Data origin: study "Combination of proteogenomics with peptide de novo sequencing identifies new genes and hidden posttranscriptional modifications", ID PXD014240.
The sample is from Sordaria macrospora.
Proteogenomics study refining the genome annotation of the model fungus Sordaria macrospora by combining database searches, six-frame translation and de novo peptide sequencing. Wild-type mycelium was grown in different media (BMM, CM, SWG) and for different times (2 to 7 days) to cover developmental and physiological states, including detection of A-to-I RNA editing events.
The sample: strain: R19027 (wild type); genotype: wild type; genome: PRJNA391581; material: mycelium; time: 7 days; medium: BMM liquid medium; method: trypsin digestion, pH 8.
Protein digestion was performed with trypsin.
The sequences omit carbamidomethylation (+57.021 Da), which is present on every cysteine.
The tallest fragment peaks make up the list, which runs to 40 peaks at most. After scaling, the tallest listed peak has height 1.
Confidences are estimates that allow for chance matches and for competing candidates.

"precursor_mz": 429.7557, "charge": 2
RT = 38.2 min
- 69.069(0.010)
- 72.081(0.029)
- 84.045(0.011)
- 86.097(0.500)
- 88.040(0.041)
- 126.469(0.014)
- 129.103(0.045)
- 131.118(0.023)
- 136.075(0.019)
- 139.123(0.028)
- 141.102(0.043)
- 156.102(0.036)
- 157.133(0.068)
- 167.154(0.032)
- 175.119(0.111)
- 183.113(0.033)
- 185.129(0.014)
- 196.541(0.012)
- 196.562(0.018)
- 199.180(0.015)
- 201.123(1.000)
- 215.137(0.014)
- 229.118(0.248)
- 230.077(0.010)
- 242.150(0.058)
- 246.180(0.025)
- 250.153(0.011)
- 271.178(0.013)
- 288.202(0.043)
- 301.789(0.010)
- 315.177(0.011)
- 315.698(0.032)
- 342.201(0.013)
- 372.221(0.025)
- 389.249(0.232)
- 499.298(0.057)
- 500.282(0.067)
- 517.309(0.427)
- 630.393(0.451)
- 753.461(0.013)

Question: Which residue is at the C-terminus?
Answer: Arginine (R)

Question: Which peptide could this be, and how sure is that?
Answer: DIIQTIR (prob. 95%)

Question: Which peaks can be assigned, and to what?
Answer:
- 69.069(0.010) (?)
- 72.081(0.029) (?)
- 84.045(0.011) (imm. Q-NH3)
- 86.097(0.500) (imm. L/I)
- 88.040(0.041) (a1)
- 126.469(0.014) (?)
- 129.103(0.045) (?)
- 131.118(0.023) (?)
- 136.075(0.019) (?)
- 139.123(0.028) (?)
- 141.102(0.043) (?)
- 156.102(0.036) (?)
- 157.133(0.068) (?)
- 167.154(0.032) (?)
- 175.119(0.111) (y1)
- 183.113(0.033) (?)
- 185.129(0.014) (?)
- 196.541(0.012) (?)
- 196.562(0.018) (?)
- 199.180(0.015) (?)
- 201.123(1.000) (a2)
- 215.137(0.014) (int(TI))
- 229.118(0.248) (b2)
- 230.077(0.010) (?)
- 242.150(0.058) (int(IQ))
- 246.180(0.025) (?)
- 250.153(0.011) (y4-H2O²⁺)
- 271.178(0.013) (y2-NH3)
- 288.202(0.043) (y2)
- 301.789(0.010) (?)
- 315.177(0.011) (?)
- 315.698(0.032) (y5²⁺)
- 342.201(0.013) (b3)
- 372.221(0.025) (y3-NH3)
- 389.249(0.232) (y3)
- 499.298(0.057) (y4-H2O)
- 500.282(0.067) (y4-NH3)
- 517.309(0.427) (y4)
- 630.393(0.451) (y5)
- 753.461(0.013) (?)

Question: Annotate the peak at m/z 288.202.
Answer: Peak at m/z 288.202, assigned y2: the last 2 residues (IR), charge 1+.

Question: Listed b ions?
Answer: b2 and b3.